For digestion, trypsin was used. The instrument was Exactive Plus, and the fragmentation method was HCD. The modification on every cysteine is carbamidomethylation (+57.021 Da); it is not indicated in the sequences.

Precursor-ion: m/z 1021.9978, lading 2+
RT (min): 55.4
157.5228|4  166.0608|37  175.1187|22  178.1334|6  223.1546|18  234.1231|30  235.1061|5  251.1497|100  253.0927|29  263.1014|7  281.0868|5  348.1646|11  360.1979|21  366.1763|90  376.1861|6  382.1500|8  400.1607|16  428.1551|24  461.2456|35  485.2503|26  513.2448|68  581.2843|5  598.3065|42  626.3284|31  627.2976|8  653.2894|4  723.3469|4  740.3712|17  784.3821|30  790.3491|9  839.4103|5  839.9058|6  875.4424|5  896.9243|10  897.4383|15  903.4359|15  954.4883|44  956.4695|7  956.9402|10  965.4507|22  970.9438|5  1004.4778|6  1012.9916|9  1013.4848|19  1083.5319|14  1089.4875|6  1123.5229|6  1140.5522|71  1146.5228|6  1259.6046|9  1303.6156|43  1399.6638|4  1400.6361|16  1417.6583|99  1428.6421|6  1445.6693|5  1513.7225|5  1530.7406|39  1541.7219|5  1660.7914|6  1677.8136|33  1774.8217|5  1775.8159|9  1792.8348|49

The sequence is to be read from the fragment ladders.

A precursor at m/z 1021.9978 with charge 2+ means a neutral mass of 2041.981 Da.

y ladder as read from the C-terminus, with water plus a proton (19.018) as the base:
y1 175.1187: +156.1009 = R
y3 360.1979: +185.0792 = a mass that would fit A + N, or G + Q
y4 461.2456: +101.0477 = T
y5 598.3065: +137.0609 = H
y6 784.3821: +186.0756 = W
y8 954.4883: +170.1062 = a mass that would fit A + V, or G + L/I
y9 1083.5319: +129.0436 = E
y10 1140.5522: +57.0203 = G
y11 1303.6156: +163.0634 = Y
y12 1417.6583: +114.0427 = N
y13 1530.7406: +113.0823 = L/I
y14 1677.8136: +147.0730 = F
y15 1792.8348: +115.0212 = D
Remainder from the last y ion to MH+: 250.15 = a mass that would fit H + L/I

b ions, from the N-terminus, starting at a proton (1.007):
b2 251.1497: +250.1424 = a mass that would fit H + L/I
b3 366.1763: +115.0266 = D
b4 513.2448: +147.0685 = F
b5 626.3284: +113.0836 = L/I
b6 740.3712: +114.0428 = N
b7 903.4359: +163.0647 = Y
b? 1146.5228: +243.0869 = a mass that would fit D + Q, or E + N, or G + W
b? 1259.6046: +113.0818 = L/I
b? 1445.6693: +186.0647 = W

The complement of y 954.4883 lies 57.02 from b 1146.5228: G

Reading, N- to C-terminus: <gap 250.1424>DFLNYGEGLWHT<gap 185.0792>R (unresolved stretches are given as masses). Any L could be I.

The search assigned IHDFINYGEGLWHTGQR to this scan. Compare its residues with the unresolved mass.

IH accounts for the 250.1424 gap (calc. 250.143).
GQ accounts for the 185.0792 gap (calc. 185.080).
Total: 2041.976 Da calculated, 2041.981 Da from the precursor.

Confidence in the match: confident
Peak annotations: 175.12: y1, 360.20: y3, 461.25: y4, 598.31: y5, 784.38: y6, 954.49: y8, 1083.53: y9, 1140.55: y10, 1303.62: y11, 1417.66: y12, 1530.74: y13, 1677.81: y14, 839.41: y14(2+), 1792.83: y15, 896.92: y15(2+), 965.45: y16(2+), 251.15: b2, 366.18: b3, 513.24: b4, 626.33: b5, 740.37: b6, 903.44: b7, 1146.52: b10, 1259.60: b11, 1445.67: b12, 723.35: b12(2+), 1123.52: y10-17, 1400.64: y12-17, 1513.72: y13-17, 1660.79: y14-17, 1774.82: y15-18, 1775.82: y15-17, 956.94: y16-17(2+), 348.16: b3-18, 223.15: a2, 485.25: a4, 875.44: a7, 1012.99: p-18(2+), 1013.48: p-17(2+), 235.11: internal DF-28, 253.09: internal HD, 263.10: internal DF, 376.19: internal DFI, 400.16: internal HDF, 839.91: y14(2+) iso1